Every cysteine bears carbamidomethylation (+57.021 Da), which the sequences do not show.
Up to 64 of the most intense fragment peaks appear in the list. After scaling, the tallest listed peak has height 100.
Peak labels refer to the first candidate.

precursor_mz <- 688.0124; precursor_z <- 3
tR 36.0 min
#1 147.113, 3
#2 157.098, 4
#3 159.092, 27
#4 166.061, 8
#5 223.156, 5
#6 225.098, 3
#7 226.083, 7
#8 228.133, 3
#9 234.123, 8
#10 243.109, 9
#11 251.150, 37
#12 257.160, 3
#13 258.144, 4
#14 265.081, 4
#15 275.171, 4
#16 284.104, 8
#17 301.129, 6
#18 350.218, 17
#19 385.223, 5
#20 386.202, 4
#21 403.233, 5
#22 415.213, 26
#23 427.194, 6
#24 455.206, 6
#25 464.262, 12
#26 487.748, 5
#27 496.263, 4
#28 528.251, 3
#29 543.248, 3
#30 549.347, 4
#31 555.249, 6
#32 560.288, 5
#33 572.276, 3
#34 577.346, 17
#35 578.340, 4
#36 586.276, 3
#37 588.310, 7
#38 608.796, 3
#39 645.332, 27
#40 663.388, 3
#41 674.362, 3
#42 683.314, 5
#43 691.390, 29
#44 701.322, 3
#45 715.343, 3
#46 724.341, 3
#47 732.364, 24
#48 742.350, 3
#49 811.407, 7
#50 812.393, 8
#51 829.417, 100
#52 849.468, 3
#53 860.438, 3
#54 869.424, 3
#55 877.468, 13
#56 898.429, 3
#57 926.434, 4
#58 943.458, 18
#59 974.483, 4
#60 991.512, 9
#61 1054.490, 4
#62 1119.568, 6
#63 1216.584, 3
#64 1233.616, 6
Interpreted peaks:
829.417 y8
251.150 b2
691.390 b6
645.332 y6
159.092 immonium W
415.213 y8^2+
732.364 y7
943.458 y9
350.218 b3
577.346 b5
877.468 b7
464.262 b4
991.512 b8
243.109 int(NQ)
812.393 y8-NH3
811.407 y8-H2O
588.310 y5
301.129 int(NW)
555.249 int(PSGGQQ)
1119.568 b9
1233.616 b10
427.194 int(QNPS)
487.748 b8-NH3^2+
385.223 y3-H2O
223.156 a2
560.288 b9^2+
403.233 y3
386.202 y3-NH3
549.347 a5
496.263 b8^2+
1054.490 y10-NH3
926.434 y9-NH3
275.171 y2
258.144 y2-NH3
974.483 b8-NH3
228.133 int(NL)
849.468 a7
860.438 b7-NH3
715.343 y7-NH3
257.160 y2-H2O
147.113 y1
1216.584 b10-NH3
608.796 b10-NH3^2+
674.362 b6-NH3
Match: LHVNLNWNQNPSGGQQQK (99%)
PTMs: none; Calculated monoisotopic mass: 2061.0140 Da; Precursor mass error: +0.6 ppm; Intensity explained: 85%; Species: Frankia alni; Observed mass: 2061.015 Da

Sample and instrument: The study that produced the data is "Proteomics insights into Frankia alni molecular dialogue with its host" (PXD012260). The sample derives from Frankia alni ACN14a. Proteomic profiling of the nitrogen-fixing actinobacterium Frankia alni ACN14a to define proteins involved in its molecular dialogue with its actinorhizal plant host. The sample: strain: ACN14a. Digestion enzyme: trypsin. Spectra were acquired on Q Exactive.